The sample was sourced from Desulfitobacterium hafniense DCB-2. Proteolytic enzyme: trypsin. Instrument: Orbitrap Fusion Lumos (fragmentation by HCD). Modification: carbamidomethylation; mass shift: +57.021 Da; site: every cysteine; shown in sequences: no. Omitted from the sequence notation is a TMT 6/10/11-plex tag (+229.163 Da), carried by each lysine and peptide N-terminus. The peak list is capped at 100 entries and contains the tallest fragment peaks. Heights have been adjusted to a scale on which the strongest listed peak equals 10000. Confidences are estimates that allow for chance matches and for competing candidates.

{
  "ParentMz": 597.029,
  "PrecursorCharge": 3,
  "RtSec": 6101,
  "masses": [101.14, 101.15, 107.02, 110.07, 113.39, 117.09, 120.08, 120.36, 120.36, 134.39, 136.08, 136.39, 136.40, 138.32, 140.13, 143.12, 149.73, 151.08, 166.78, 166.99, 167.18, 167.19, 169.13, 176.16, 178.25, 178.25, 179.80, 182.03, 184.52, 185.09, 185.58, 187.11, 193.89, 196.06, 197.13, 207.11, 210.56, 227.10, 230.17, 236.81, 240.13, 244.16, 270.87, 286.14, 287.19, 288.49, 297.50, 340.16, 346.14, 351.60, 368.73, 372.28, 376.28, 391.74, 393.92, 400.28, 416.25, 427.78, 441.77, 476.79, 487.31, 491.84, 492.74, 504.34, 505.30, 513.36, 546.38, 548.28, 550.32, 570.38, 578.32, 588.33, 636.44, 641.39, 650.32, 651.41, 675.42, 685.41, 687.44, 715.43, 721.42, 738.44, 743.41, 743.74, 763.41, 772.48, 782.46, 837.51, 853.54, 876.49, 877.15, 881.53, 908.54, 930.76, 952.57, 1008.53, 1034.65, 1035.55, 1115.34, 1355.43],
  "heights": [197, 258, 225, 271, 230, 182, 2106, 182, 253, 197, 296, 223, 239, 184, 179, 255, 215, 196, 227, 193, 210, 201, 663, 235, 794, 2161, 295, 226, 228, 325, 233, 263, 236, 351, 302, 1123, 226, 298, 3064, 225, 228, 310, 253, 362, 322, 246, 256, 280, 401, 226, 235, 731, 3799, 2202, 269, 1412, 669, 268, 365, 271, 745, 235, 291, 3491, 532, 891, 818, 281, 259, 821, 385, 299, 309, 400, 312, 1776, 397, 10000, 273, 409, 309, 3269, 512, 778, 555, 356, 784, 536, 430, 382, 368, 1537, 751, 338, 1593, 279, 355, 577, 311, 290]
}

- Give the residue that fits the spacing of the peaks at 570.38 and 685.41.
  Subtraction gives 115.03, which matches the residue mass of aspartate (D) (115.03).

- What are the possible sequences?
  GIIGDPVAVSFQK (99%)

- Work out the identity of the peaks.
  376.28 (y1); 504.34 (y2); 651.41 (y3); 738.44 (y4); 837.51 (y5); 908.54 (y6); 287.19 (b1); 400.28 (b2); 513.36 (b3); 570.38 (b4); 685.41 (b5); 782.46 (b6); 881.53 (b7); 952.57 (b8); 487.31 (y2-NH3); 244.16 (y2-NH3++); 372.28 (a2); 853.54 (a7); 169.13 (PV-CO internal); 187.11 (VS internal); 197.13 (PV internal); 286.14 (IGD internal); 120.08 (F immonium); 230.17 (whole tag)
Another precursor seems to contribute: LM(+15.99)CLIAAPEGIK [z=3] - 546.38 (y3); 650.32 (b3); 675.42 (y4); 763.41 (b4); 772.48 (y5); 876.49 (b5)